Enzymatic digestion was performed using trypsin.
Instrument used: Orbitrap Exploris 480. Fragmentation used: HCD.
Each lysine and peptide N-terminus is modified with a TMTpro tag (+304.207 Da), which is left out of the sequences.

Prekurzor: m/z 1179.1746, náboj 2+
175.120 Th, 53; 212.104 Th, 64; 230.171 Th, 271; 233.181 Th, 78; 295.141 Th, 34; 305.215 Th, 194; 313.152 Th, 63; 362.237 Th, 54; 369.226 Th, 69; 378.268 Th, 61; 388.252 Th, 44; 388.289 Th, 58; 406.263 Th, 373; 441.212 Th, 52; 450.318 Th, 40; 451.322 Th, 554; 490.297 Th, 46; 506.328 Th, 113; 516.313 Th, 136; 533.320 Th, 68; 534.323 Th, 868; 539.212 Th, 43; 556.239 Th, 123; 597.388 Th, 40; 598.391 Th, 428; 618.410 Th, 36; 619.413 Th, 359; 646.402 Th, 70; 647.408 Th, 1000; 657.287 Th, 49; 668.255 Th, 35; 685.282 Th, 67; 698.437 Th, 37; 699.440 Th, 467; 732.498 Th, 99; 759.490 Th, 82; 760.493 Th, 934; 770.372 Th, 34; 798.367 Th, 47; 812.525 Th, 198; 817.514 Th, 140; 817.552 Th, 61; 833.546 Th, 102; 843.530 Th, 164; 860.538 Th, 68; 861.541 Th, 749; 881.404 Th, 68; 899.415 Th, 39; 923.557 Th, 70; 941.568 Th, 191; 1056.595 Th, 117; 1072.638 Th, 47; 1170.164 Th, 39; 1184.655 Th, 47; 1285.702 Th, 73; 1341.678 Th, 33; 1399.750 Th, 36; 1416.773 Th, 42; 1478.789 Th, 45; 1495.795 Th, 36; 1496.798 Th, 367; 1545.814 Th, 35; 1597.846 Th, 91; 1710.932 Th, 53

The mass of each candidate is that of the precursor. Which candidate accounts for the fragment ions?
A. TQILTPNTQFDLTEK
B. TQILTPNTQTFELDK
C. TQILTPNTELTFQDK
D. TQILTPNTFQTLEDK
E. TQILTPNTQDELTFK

Option E. Matched fragment ions of the b and y series: 14 for A, 14 for B, 13 for C, 13 for D and 20 for E.

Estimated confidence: very strong, 99%
Ions assigned:
* 451.322 = y1
* 598.391 = y2
* 699.440 = y3
* 812.525 = y4
* 941.568 = y5
* 1056.595 = y6
* 1184.655 = y7
* 1285.702 = y8
* 1399.750 = y9
* 1496.798 = y10
* 1597.846 = y11
* 1710.932 = y12
* 406.263 = b1
* 534.323 = b2
* 647.408 = b3
* 760.493 = b4
* 861.541 = b5
* 1072.638 = b7
* 1416.773 = b10
* 1545.814 = b11
* 923.557 = y5-18
* 1478.789 = y10-18
* 516.313 = b2-18
* 843.530 = b5-18
* 378.268 = a1
* 506.328 = a2
* 619.413 = a3
* 732.498 = a4
* 833.546 = a5
* 1170.164 = parent-18^2
* 212.104 = internal-PN
* 295.141 = internal-TPN-18
* 313.152 = internal-TPN
* 441.212 = internal-PNTQ
* 556.239 = internal-PNTQD
* 685.282 = internal-PNTQDE
* 305.215 = tag ion